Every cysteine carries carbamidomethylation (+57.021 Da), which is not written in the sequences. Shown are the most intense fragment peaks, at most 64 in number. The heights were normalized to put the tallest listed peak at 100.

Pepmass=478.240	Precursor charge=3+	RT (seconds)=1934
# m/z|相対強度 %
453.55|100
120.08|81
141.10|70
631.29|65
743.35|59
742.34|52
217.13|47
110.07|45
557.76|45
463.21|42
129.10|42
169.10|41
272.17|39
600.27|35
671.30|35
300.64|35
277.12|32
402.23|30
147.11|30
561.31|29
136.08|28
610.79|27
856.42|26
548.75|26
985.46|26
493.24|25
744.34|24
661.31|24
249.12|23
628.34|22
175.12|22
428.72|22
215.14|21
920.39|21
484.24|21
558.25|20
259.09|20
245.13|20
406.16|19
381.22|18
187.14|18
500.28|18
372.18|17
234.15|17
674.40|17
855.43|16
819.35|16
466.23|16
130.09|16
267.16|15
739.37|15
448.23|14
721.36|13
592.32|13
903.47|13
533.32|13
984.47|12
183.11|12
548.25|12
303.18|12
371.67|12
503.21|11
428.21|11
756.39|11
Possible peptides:
1. LEELKDGAEWSR | 0.80
2. something else | 0.20
Measured neutral mass: 1431.698 Da
Matched peaks: y1 (175.12), a2 (215.14), y2-NH3 (245.13), b3 (372.18), b8++ (428.72), y3 (448.23), y8-NH3++ (466.23), b9-H2O++ (484.24), b9++ (493.24), y5-NH3 (631.29), b8 (856.42), b9 (985.46)
Probably co-isolated: APFEEIAAHCGAR (3+, m/z 476.89): b2 (169.10), y3 (303.18), y4 (463.21), y5 (600.27), y6 (671.30), y7 (742.34), y9 (984.47)

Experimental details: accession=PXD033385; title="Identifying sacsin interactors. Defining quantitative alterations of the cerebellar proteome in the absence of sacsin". The study's record names Homo sapiens and Mus musculus. Conditions of this sample: strain: C57BL/6; material: cerebellum; genotype: Sacs knockout; extract: whole tissue lysate (8 M urea); method: Orbitrap Exploris 480. Enzyme: trypsin. Fragmentation by HCD.